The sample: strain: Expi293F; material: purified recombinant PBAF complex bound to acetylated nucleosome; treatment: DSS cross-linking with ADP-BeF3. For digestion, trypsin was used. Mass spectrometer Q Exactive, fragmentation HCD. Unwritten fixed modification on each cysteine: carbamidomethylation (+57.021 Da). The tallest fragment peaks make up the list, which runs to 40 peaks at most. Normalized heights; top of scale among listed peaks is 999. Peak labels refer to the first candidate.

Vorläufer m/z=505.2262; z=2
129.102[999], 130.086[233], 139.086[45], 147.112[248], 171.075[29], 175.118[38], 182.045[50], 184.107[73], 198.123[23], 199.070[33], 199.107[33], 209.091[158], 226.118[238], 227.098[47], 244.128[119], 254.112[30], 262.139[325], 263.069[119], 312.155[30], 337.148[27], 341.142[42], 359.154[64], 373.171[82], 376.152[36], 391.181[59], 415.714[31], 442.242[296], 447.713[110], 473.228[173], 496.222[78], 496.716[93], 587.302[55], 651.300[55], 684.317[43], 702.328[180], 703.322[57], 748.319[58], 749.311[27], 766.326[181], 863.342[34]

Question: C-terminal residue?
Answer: Lysine, written K.

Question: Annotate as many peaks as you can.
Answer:
147.112  y1 +K
262.139  y2 +D
391.181  y3 +E
651.300  y5 +M(+15.99)L
766.326  y6 +D
447.713  y7++ +K
244.128  b2 +DK
359.154  b3 +D
748.319  b6 +M(+15.99)LE
863.342  b7 +D
129.102  y1-H2O
130.086  y1-NH3
373.171  y3-H2O
587.302  y5-CH4SO
702.328  y6-CH4SO
415.714  y7-CH4SO++
226.118  b2-H2O
227.098  b2-NH3
341.142  b3-H2O
684.317  b6-CH4SO
473.228  p-CH4SO++
496.222  p-H2O++
496.716  p-NH3++
263.069  DM(+15.99) internal
376.152  DM(+15.99)L internal

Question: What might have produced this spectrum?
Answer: DKDM(+15.99)LEDK (confidence 99%)